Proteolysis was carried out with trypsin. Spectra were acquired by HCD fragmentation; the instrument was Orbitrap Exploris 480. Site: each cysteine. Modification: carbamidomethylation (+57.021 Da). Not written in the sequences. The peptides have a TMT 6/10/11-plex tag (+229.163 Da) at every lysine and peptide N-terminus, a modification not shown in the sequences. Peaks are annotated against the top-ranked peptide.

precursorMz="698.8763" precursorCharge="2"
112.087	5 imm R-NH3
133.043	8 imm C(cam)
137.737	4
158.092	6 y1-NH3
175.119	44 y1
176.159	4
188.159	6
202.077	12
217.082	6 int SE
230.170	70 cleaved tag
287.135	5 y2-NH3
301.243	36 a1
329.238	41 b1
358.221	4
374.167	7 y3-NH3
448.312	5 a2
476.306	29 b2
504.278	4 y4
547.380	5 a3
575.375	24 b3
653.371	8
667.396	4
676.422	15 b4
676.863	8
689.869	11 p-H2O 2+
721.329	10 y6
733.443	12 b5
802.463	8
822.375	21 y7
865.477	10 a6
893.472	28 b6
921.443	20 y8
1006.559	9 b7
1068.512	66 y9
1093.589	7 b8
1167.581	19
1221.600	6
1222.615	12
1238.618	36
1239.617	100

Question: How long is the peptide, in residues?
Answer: The peptide is 10 residues long.

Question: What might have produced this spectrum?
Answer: VFVTGCLSER [0.99]